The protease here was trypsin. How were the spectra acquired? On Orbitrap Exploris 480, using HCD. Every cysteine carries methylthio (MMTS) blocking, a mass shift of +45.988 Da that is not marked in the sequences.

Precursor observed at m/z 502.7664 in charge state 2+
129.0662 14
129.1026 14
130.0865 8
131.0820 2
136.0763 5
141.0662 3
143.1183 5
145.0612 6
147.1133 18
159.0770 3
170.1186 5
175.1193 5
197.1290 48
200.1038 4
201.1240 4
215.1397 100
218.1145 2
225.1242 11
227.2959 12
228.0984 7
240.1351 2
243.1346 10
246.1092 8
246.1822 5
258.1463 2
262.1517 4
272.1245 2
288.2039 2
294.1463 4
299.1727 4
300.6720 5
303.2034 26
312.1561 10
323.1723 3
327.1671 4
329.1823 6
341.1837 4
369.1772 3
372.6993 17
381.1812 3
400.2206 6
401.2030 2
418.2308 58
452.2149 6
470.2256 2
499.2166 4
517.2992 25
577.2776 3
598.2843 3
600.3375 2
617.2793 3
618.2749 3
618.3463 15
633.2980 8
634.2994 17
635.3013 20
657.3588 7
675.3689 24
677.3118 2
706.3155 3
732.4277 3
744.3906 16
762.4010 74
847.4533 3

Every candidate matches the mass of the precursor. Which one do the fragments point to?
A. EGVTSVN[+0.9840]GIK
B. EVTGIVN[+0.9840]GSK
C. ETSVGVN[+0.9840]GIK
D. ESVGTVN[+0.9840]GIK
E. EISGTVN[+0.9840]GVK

Choice E (EISGTVN[+0.9840]GVK). Matched fragment ions of the b and y series: 2 for A, 3 for B, 1 for C, 1 for D and 9 for E.

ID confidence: 0.99
Peak identities: 129.1026: y1-H2O+, 130.0865: y1-NH3+, 131.0820: int(GT-CO), 141.0662: int(GT-H2O), 145.0612: int(SG), 147.1133: y1+, 159.0770: int(GT), 201.1240: int(IS), 215.1397: a2+, 225.1242: b2-H2O+, 228.0984: int(SGT-H2O), 240.1351: int(ISG-H2O), 243.1346: b2+, 246.1092: int(SGT), 246.1822: y2+, 258.1463: int(ISG), 272.1245: int(VN[+0.9840]G), 300.6720: y6-H2O++, 303.2034: y3+, 312.1561: b3-H2O+, 329.1823: y7-H2O++, 369.1772: b4-H2O+, 372.6993: y8-H2O++, 400.2206: y4-H2O+, 401.2030: y4-NH3+, 418.2308: y4+, 470.2256: b5-H2O+, 517.2992: y5+, 600.3375: y6-H2O+, 618.3463: y6+, 657.3588: y7-H2O+, 675.3689: y7+, 744.3906: y8-H2O+, 762.4010: y8+